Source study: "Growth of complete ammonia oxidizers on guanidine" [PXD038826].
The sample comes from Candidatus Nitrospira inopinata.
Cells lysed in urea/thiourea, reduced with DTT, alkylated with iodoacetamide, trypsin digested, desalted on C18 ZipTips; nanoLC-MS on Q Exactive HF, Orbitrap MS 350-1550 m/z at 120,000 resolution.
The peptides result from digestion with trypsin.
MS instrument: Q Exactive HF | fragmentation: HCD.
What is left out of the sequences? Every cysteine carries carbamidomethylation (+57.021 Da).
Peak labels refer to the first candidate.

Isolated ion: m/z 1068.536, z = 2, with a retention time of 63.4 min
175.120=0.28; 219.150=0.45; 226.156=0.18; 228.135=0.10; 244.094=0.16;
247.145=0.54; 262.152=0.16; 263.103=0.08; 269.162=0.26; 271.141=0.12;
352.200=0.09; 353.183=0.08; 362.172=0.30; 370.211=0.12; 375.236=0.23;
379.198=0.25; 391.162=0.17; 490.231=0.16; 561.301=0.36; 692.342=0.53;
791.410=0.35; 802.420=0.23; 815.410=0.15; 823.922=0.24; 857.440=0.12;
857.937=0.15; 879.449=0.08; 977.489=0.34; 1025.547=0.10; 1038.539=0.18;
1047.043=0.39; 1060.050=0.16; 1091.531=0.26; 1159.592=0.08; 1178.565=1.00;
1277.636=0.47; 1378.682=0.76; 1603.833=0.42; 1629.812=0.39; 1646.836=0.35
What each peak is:
  175.12 y(1)
  262.15 y(2)
  375.24 y(3)
  561.30 y(5)
  692.34 y(6)
  791.41 y(7)
  977.49 y(8)
  1091.53 y(9)
  1178.57 y(10)
  1277.64 y(11)
  1378.68 y(12)
  1646.84 y(14)
  823.92 y(14)^2
  247.15 b(2)
  362.17 b(3)
  490.23 b(4)
  1629.81 y(14)-NH3
  815.41 y(14)-NH3^2
  219.15 a(2)
  244.09 DQ internal
  263.10 FD internal
  269.16 PK[Carbamyl] internal
  352.20 PK[Carbamyl]T-H2O internal
  370.21 PK[Carbamyl]T internal
  391.16 FDQ internal
Match: VFDQPK[Carbamyl]TVSNWVMGELSR (prob. 90%)
Modifications: carbamylation on K6; Molecular formula: C94H146N26O29S; Matched intensity: 76%; Cleavages seen: 14 of 17; Source protein: Aspartyl/glutamyl-tRNA(Asn/Gln) amidotransferase subunit B (gatB, A0A0S4KSA2); Precursor neutral mass: 2135.057 Da; Order taken from the database: V1-F2, P5-K6, G14-E15